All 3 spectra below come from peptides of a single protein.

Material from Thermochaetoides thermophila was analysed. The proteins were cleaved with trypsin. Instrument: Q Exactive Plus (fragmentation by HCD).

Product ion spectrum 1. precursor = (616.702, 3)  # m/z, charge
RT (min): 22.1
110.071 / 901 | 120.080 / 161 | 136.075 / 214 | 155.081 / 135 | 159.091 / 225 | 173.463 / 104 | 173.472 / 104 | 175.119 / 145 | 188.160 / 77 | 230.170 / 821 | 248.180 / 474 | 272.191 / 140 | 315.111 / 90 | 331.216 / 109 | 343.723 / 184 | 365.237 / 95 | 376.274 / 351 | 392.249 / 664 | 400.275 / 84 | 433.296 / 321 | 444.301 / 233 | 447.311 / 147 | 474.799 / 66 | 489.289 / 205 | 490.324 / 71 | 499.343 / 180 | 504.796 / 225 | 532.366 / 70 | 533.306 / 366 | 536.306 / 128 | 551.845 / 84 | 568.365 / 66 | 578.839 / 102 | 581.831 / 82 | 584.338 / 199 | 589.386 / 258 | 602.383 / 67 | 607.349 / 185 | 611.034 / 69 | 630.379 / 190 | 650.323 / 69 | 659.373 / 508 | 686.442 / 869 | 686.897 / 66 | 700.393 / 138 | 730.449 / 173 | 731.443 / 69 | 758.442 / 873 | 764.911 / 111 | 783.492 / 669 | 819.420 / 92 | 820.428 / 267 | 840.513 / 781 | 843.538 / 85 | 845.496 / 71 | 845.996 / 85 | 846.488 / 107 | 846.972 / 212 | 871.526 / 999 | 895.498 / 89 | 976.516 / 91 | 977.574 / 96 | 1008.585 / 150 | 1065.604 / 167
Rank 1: [TMT6plex]-GLVC[Carbamidomethyl]VLHGPPGVGK[TMT6plex]
Conf.: 99%
Fragment assignments: 376.274 y(1), 433.296 y(2), 532.366 y(3), 589.386 y(4), 686.442 y(5), 343.723 y(5)(2+), 783.492 y(6), 392.249 y(6)(2+), 840.513 y(7), 977.574 y(8), 489.289 y(8)(2+), 400.275 b(2), 499.343 b(3), 659.373 b(4), 758.442 b(5), 871.526 b(6), 1008.585 b(7), 504.796 b(7)(2+), 1065.604 b(8), 533.306 b(8)(2+), 581.831 b(9)(2+), 730.449 a(5), 155.081 internal-GP, 110.071 Imm-H, 230.170 whole tag

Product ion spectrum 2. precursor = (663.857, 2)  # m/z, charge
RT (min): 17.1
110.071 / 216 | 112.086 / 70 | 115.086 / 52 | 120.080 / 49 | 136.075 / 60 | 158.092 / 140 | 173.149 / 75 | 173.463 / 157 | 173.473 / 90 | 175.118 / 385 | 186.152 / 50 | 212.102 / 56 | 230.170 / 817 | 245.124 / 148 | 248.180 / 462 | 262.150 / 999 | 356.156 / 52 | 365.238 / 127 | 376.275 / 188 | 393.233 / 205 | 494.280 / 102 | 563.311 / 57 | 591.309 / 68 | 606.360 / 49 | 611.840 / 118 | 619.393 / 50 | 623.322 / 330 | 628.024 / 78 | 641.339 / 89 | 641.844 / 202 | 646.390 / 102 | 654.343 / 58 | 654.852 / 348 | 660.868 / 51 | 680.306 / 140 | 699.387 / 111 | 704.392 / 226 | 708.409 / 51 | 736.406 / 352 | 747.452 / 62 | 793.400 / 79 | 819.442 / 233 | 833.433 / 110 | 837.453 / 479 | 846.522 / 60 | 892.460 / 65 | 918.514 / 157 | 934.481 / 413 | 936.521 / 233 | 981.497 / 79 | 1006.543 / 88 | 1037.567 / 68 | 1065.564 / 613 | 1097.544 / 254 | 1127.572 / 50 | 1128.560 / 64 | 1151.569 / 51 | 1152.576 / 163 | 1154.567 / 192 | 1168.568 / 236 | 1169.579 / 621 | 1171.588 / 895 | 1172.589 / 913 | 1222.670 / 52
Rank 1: [TMT6plex]-YTELTVESR
Conf.: 99%
Fragment assignments: 175.118 y(1), 262.150 y(2), 591.309 y(5), 704.392 y(6), 833.433 y(7), 934.481 y(8), 393.233 b(1), 494.280 b(2), 623.322 b(3), 736.406 b(4), 837.453 b(5), 936.521 b(6), 1065.564 b(7), 158.092 y(1)-NH3, 245.124 y(2)-NH3, 819.442 b(5)-H2O, 918.514 b(6)-H2O, 365.238 a(1), 708.409 a(4), 1037.567 a(7), 654.852 prec-H2O(2+), 112.086 Imm-R-NH3, 136.075 Imm-Y, 230.170 whole tag

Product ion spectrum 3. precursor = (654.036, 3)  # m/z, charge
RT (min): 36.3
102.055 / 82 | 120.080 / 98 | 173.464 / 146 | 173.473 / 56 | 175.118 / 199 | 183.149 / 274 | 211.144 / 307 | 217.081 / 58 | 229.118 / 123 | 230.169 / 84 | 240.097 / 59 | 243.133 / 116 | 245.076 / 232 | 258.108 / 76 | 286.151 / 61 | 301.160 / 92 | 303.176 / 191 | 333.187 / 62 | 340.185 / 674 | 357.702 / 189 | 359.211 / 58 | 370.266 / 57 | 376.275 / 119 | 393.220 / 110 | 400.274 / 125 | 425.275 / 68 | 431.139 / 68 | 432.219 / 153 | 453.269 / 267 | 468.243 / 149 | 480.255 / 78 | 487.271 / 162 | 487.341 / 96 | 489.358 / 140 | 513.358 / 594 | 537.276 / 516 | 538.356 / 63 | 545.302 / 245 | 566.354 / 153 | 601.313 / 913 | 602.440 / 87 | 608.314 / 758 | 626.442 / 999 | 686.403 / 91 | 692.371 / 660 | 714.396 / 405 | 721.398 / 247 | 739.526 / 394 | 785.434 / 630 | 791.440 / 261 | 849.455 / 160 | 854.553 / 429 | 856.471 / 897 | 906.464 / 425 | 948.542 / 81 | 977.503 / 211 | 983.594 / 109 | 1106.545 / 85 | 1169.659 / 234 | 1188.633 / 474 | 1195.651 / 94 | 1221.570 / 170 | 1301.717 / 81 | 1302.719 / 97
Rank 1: [TMT6plex]-AVLLIDEADVFLEQR
Conf.: 99%
Fragment assignments: 175.118 y(1), 303.176 y(2), 432.219 y(3), 545.302 y(4), 692.371 y(5), 791.440 y(6), 906.464 y(7), 977.503 y(8), 1106.545 y(9), 1221.570 y(10), 400.274 b(2), 513.358 b(3), 626.442 b(4), 739.526 b(5), 854.553 b(6), 983.594 b(7), 1169.659 b(9), 286.151 y(2)-NH3, 431.139 internal-DEAD, 102.055 Imm-E, 120.080 Imm-F, 230.169 whole tag
Probable second peptide in the scan: [TMT6plex]-EQNLAAPLEILPLEQIAGFASR (4+, m/z 653.12): 333.187 y(3), 480.255 y(4), 487.271 b(2), 537.276 y(5), 601.313 b(3), 608.314 y(6), 714.396 b(4), 721.398 y(7), 785.434 b(5), 849.455 y(8), 856.471 b(6), 1188.633 y(11), 1195.651 b(9), 1301.717 y(12)

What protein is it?
AAA+ ATPase domain-containing protein (CTHT_0074170, G0SI18, Chaetomium thermophilum).

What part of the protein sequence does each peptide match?
GLVCVLHGPPGVGK (700-713), AVLLIDEADVFLEQR (759-773), YTELTVESR (822-830).

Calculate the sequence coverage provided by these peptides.
In residues: 38 of 927, or 4%.